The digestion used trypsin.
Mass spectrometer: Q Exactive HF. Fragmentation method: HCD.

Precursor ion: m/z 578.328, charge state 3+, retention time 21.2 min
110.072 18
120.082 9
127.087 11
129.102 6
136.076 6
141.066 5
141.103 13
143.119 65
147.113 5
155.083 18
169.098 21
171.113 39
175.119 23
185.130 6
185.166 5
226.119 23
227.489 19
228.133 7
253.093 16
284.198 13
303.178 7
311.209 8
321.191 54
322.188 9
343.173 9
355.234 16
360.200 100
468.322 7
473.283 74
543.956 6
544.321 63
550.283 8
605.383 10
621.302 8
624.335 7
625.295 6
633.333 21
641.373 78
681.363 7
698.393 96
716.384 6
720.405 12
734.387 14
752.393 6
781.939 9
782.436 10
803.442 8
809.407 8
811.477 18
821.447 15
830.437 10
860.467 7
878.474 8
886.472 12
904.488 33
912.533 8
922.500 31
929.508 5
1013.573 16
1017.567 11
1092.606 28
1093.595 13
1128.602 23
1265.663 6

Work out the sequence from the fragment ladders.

The precursor at m/z 578.328 with charge 3+ has a neutral mass of 1731.962 Da.

For the y series, read from the C-terminus and start from water plus a proton (19.018):
y1 175.119: +156.101 = R
y 303.178: +128.059 = perhaps Q, or A + G (order unknown)
y 360.200: +57.022 = G
y 473.283: +113.083 = L/I
y 544.321: +71.038 = A
y 641.373: +97.052 = P
y 698.393: +57.020 = G
y 811.477: +113.084 = L/I
y 912.533: +101.056 = T
y 1013.573: +101.040 = T
y 1128.602: +115.029 = D
y 1265.663: +137.061 = H
MH+ exceeds the last y ion by 467.31, corresponding to a gap, left open

The b series goes from the N-terminus, and its starting value is a proton (1.007):
b2 171.113: +170.106 = perhaps A + V, or G + L/I (order unknown)
b3 284.198: +113.085 = L/I
b4 355.234: +71.036 = A
b5 468.322: +113.088 = L/I
b6 605.383: +137.061 = H
b7 720.405: +115.022 = D
b8 821.447: +101.042 = T
b9 922.500: +101.053 = T
b11 1092.606: +170.106 = perhaps A + V, or G + L/I (order unknown)

Combined: <170.106>LALHDTTLGPALG<128.059>R. These steps give only the mass of each gap. Any L could be I.

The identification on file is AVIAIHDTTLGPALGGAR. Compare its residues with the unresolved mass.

AV weighs 170.106, for the gap of 170.106.
GA weighs 128.059, for the gap of 128.059.
Whole peptide: calculated 1731.963 Da, measured 1731.962.

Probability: 99%
Peak labels: 360.200 -> y4, 698.393 -> y8, 641.373 -> y7, 473.283 -> y5, 143.119 -> a2, 544.321 -> y6, 321.191 -> y7²⁺, 171.113 -> b2, 904.488 -> b9-H2O, 922.500 -> b9, 1092.606 -> b11, 226.119 -> int GPA, 175.119 -> y1, 1128.602 -> y12, 169.098 -> int PA, 633.333 -> y13²⁺, 110.072 -> immonium H, 155.083 -> int GP, 811.477 -> y9, 1013.573 -> y11, 355.234 -> b4, 253.093 -> int HD, 821.447 -> b8, 284.198 -> b3, 141.103 -> int PA-CO, 720.405 -> b7, 127.087 -> int GP-CO, 1017.567 -> b10-H2O, 605.383 -> b6, 782.436 -> y16²⁺ M+1, 322.188 -> int AIH, 343.173 -> y4-NH3, 781.939 -> y16²⁺, 912.533 -> y10, 803.442 -> b8-H2O, 303.178 -> y3, 228.133 -> int LGG, 468.322 -> b5, 681.363 -> y8-NH3, 185.130 -> int IA, 716.384 -> y15-H2O²⁺, 1265.663 -> y13